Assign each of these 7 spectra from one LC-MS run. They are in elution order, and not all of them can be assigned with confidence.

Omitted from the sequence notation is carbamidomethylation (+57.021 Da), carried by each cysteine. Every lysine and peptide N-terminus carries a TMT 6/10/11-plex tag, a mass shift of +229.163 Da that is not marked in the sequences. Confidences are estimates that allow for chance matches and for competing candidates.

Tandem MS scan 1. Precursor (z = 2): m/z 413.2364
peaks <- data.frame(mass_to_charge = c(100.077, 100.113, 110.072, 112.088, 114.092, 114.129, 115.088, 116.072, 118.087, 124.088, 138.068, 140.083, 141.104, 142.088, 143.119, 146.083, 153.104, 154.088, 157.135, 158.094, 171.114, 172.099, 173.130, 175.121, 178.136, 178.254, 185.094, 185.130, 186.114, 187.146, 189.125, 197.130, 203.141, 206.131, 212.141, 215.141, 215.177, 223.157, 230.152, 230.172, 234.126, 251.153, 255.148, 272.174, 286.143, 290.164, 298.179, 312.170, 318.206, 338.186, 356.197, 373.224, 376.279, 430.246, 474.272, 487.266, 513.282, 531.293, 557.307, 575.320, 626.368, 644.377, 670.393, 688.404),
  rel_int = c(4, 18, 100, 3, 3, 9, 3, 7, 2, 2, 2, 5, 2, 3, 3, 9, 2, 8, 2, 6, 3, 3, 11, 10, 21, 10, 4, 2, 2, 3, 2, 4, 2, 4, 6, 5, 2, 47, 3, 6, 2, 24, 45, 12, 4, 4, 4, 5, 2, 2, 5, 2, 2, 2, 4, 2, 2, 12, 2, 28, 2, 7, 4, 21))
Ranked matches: not identified
Precursor neutral mass: 824.458 Da

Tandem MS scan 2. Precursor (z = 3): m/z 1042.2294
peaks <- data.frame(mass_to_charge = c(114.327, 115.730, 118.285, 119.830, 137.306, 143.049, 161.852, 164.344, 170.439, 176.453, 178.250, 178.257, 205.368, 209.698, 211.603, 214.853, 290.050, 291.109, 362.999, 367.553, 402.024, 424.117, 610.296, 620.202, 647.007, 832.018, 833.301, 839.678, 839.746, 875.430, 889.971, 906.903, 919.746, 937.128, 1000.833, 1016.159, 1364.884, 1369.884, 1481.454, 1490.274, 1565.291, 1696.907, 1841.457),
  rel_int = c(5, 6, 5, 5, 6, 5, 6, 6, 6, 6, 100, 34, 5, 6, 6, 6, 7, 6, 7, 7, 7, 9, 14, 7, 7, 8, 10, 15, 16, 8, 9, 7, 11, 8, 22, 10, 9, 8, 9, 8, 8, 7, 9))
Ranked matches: no reliable match
Precursor neutral mass: 3123.666 Da

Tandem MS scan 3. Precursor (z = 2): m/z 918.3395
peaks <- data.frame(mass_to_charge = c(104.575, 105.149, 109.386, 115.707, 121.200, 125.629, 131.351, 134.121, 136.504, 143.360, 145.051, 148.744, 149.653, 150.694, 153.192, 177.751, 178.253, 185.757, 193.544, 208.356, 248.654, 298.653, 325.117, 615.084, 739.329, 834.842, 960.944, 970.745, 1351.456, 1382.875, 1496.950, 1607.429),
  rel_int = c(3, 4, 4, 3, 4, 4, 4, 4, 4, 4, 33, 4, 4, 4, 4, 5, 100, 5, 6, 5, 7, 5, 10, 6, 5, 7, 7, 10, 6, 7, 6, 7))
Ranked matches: none found
Precursor neutral mass: 1834.664 Da

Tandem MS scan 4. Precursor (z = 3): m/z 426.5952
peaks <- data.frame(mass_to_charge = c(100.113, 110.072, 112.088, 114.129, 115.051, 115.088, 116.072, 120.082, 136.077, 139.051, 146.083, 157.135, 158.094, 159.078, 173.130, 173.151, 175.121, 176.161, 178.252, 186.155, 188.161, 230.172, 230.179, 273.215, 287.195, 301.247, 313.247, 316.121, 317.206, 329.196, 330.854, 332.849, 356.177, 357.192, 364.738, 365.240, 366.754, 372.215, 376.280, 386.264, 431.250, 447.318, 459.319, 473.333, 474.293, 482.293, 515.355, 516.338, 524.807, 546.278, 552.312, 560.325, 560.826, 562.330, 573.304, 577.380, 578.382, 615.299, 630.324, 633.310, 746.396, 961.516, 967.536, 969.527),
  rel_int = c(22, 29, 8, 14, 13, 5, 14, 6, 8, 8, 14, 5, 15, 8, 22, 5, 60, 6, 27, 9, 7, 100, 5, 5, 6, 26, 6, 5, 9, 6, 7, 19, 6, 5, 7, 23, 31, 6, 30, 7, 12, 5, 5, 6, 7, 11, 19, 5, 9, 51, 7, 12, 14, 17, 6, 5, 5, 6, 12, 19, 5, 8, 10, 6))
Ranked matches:
1) SNDSIKR - very likely
Matched intensity: 38% | Protein match: L-gulonate 3-dehydrogenase (Dhaf_3999, B8FSZ3) | Protein's organism: Desulfitobacterium hafniense | Precursor neutral mass: 1276.764 Da | Stretches of unproven order: none
Peaks accounted for: 175.121: y1 +R | 366.754: y4²⁺ +SIK | 317.206: b1 +S | 431.250: b2 +N | 546.278: b3 +D | 633.310: b4 +S | 746.396: b5 +I | 158.094: y1-NH3 | 515.355: y2-NH3 | 615.299: b4-H2O | 112.088: imm R-NH3 | 230.172: whole tag

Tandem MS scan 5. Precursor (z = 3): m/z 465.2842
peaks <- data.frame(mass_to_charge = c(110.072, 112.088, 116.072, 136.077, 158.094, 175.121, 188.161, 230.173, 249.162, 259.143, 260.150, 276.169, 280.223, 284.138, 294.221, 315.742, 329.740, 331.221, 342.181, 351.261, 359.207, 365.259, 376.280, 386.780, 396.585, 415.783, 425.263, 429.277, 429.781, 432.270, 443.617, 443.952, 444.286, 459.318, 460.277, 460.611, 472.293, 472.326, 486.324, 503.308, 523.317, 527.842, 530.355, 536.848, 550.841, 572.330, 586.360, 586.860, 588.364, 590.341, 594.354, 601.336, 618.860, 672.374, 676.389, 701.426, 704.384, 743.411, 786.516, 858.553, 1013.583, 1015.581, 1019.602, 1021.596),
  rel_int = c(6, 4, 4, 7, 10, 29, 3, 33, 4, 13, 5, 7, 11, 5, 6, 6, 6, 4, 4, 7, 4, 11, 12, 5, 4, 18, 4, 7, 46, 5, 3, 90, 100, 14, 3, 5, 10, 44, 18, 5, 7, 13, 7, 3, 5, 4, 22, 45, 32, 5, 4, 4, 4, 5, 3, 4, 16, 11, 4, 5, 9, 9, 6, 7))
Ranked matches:
1) KAAEIM[Oxidation]TR - very likely
Matched intensity: 51% | Protein match: Circadian input-output histidine kinase CikA (Dhaf_4541, B8FWP4) | Protein's organism: Desulfitobacterium hafniense | Precursor neutral mass: 1392.831 Da | Stretches of unproven order: none
Peaks accounted for: 175.121: y1 +R | 276.169: y2 +T | 294.221: b1²⁺ +K | 329.740: b2²⁺ +A | 365.259: b3²⁺ +A | 858.553: b4 +E | 429.781: b4²⁺ | 486.324: b5²⁺ +I | 158.094: y1-NH3 | 259.143: y2-NH3 | 359.207: y3-CH4SO | 472.293: y4-CH4SO | 601.336: y5-CH4SO | 672.374: y6-CH4SO | 743.411: y7-CH4SO | 550.841: b6-H2O²⁺ | 443.952: precursor-CH4SO³⁺ | 112.088: imm R-NH3 | 230.173: whole tag | 444.286: precursor-CH4SO³⁺ 13C

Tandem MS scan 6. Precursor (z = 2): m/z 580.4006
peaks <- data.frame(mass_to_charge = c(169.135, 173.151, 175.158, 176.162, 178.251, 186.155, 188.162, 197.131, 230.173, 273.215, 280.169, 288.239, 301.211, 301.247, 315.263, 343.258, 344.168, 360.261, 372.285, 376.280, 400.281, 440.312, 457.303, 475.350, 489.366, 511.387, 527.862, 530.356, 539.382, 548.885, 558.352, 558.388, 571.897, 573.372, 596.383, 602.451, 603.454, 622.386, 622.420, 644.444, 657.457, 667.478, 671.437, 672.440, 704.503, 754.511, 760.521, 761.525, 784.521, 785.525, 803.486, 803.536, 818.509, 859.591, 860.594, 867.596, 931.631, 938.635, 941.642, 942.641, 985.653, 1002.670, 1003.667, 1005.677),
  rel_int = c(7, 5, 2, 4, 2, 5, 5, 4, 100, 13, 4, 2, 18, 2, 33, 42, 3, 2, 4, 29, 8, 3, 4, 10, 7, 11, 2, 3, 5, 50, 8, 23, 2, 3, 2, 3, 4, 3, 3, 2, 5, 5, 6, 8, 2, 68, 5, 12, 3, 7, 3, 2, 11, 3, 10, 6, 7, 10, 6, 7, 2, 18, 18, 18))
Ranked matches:
1) AVGTLLK - likely
Precursor neutral mass: 1158.787 Da
Peaks accounted for: 376.280: y1 +K | 489.366: y2 +L | 602.451: y3 +L | 760.521: y5 +GT | 859.591: y6 +V | 301.211: b1 +A | 400.281: b2 +V | 457.303: b3 +G | 558.352: b4 +T | 671.437: b5 +L | 784.521: b6 +L | 273.215: a1 | 372.285: a2 | 530.356: a4 | 230.173: whole tag

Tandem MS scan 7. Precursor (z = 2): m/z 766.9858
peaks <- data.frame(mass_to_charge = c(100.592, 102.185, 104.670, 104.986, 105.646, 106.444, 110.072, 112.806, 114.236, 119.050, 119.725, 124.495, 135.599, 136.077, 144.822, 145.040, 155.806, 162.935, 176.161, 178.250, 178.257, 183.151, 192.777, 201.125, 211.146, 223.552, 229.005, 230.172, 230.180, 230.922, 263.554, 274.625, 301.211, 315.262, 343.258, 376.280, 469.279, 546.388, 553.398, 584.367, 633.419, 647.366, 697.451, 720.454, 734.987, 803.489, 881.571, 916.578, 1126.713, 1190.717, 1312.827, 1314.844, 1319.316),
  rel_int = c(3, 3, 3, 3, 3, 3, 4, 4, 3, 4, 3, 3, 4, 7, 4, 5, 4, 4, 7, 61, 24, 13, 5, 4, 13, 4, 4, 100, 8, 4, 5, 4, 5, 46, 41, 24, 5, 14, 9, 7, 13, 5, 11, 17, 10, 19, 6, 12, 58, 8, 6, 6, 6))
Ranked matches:
1) IPLLM[Oxidation]SSGIK - likely
Precursor neutral mass: 1531.957 Da
Peaks accounted for: 376.280: y1 +K | 546.388: y3 +GI | 633.419: y4 +S | 720.454: y5 +S | 1190.717: y9 | 343.258: b1 +I | 553.398: b3 +PL | 803.489: y6-CH4SO | 916.578: y7-CH4SO | 1126.713: y9-CH4SO | 315.262: a1 | 734.987: precursor-CH4SO²⁺ | 230.172: whole tag

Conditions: Sample origin: Desulfitobacterium hafniense DCB-2. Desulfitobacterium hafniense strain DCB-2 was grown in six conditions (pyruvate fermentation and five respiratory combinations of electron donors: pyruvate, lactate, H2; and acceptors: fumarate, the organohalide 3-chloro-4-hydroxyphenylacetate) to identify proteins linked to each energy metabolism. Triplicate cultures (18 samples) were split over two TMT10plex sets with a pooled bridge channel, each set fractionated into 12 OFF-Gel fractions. The sample: strain: DCB-2; material: cells; extract: OFF-Gel peptide fraction; fraction: 12. Enzymatic digestion was performed using trypsin. Measured on Orbitrap Fusion Lumos (HCD).